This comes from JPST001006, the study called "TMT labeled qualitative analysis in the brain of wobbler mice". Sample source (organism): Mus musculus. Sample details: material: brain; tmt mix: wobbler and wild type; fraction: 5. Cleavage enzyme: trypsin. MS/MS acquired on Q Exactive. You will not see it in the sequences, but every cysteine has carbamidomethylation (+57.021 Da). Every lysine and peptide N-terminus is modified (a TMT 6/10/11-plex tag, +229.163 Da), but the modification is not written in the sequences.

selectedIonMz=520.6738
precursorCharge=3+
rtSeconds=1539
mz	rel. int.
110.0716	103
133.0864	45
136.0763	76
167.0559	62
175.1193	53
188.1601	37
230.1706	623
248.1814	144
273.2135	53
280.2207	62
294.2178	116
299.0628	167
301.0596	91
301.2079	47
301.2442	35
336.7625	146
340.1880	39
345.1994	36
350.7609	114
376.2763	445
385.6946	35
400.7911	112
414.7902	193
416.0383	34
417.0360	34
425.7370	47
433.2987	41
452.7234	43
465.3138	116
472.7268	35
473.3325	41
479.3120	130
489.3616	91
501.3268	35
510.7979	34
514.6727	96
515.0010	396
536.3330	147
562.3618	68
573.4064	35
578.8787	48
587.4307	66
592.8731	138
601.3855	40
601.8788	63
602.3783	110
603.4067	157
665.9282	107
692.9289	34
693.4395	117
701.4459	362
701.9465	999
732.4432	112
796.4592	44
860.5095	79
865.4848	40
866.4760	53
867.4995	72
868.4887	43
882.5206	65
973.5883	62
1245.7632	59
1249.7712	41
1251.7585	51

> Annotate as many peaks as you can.
  376.2763 y1
  489.3616 y2
  603.4067 y3
  732.4432 y4
  860.5095 y5
  973.5883 y6
  587.4307 b1
  294.2178 b1^2
  350.7609 b2^2
  414.7902 b3^2
  479.3120 b4^2
  536.3330 b5^2
  592.8731 b6^2
  514.6727 p-H2O^3
  515.0010 p-NH3^3
  230.1706 intact tag

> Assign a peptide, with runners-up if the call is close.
{"KLQENLK": 0.99}

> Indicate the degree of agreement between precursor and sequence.
By calculation the m/z is 520.6744, which means an error of -1.2 ppm.